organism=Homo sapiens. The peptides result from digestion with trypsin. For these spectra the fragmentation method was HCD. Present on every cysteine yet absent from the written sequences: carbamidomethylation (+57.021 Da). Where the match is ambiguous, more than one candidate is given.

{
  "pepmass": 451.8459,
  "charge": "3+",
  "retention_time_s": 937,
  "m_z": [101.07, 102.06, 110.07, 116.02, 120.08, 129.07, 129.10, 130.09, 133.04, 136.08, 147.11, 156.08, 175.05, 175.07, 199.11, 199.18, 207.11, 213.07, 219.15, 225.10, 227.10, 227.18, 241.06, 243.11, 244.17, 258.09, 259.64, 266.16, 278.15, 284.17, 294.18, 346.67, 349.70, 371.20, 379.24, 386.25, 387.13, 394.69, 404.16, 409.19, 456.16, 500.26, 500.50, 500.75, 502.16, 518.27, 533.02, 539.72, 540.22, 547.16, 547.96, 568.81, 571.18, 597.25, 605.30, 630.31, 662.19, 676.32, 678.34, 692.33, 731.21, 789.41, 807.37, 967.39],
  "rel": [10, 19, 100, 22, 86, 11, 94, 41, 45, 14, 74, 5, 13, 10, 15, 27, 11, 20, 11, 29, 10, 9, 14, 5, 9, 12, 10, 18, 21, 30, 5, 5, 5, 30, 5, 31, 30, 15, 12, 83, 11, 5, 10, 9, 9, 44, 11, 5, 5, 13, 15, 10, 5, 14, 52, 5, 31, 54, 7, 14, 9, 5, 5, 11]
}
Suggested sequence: CPECDSSFSHK
Probability correct: 99%
Elemental formula: C54H80N16O21S2; Precursor error: +2.5 ppm; Explained intensity: 64%; Cleavages seen: 10 of 10; Source protein: Zinc finger protein 777 (ZNF777, Q9ULD5); Residues: 638-648; Residues whose order the peaks leave open: none
Assignments:
mz,ion
102.06,E immonium
110.07,H immonium
120.08,F immonium
129.10,y1-18
130.09,y1-17
133.04,a1
147.11,y1
175.07,int. SS
199.11,int. PE-28
225.10,int. SH
227.10,int. PE
258.09,b2
259.64,y4^2
266.16,y2-18
284.17,y2
346.67,y6^2
371.20,y3
387.13,b3
500.26,y4-18
502.16,int. PECD
518.27,y4
539.72,y9-18^2
540.22,y9-18^2 13C
547.16,b4
597.25,y10^2
605.30,y5
662.19,b5
692.33,y6
731.21,b6-18
807.37,y7
967.39,y8